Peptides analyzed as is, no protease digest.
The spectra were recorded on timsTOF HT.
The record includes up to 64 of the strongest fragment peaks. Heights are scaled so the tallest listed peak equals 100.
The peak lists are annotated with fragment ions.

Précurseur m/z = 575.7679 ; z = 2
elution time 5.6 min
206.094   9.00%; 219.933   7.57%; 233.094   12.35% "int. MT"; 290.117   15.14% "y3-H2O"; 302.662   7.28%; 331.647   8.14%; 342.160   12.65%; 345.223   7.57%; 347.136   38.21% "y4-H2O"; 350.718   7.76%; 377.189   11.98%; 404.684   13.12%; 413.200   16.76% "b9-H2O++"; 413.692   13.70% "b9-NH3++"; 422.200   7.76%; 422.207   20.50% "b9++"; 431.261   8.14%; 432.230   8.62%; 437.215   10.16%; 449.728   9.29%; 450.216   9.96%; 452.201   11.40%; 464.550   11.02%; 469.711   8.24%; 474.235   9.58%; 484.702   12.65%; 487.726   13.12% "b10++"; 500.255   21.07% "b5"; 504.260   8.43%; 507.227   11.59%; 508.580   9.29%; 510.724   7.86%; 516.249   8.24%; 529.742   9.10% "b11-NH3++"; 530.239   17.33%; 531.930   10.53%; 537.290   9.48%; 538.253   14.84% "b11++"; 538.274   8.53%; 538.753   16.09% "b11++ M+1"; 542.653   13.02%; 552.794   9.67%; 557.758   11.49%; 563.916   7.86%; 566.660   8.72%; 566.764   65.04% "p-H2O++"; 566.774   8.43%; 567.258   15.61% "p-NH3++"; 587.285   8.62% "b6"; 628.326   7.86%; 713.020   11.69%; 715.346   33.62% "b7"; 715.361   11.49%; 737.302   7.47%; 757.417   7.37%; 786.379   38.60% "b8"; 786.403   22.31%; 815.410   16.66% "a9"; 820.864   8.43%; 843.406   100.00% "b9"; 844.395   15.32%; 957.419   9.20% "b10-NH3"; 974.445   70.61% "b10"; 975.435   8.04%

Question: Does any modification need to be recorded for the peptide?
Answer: No modification to report.

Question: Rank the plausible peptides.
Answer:
1. TNRGASQAGMTG - 99%

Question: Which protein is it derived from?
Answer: Transgelin-2 (Tagln2, Q9WVA4), residues 180 to 191.

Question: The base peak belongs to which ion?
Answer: Peak at m/z 843.406, assigned b9: the first 9 residues (TNRGASQAG), charge 1+.

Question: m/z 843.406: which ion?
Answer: Peak m/z 843.406 -> b9: the first 9 residues (TNRGASQAG), charge 1+.

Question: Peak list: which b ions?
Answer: b5, b6, b7, b8, b9, b10 and b11.